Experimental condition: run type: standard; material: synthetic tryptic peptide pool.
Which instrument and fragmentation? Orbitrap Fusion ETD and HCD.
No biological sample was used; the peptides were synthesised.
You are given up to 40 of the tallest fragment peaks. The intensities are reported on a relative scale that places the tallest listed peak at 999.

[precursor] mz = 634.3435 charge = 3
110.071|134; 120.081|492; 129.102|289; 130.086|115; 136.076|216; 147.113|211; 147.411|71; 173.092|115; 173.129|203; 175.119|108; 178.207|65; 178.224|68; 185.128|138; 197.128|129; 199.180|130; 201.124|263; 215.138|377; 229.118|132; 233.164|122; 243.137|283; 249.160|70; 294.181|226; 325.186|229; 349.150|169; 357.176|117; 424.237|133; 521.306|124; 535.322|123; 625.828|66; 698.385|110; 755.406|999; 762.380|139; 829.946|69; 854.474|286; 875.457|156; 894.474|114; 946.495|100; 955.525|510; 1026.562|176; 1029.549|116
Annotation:
147.113 y1 +K
294.181 y2 +F
535.322 y4 +QL
698.385 y5 +Y
755.406 y6 +G
854.474 y7 +V
955.525 y8 +T
1026.562 y9 +A
829.946 y14^2
894.474 y15^2 +E
243.137 b2 +LE
357.176 b3 +N
762.380 b6 +YKN
875.457 b7 +L
946.495 b8 +A
129.102 y1-18
130.086 y1-17
215.138 a2
173.092 int(AT)
173.129 int(TV-28)
185.128 int(LA)
201.124 int(TV)
349.150 int(GYQ)
120.081 imm(F)
136.076 imm(Y)
Proposed peptide: LENYKNLATVGYQLFK (prob. 99%)
Theoretical neutral mass: 1900.0094 Da
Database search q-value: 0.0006
Neutral mass: 1900.009 Da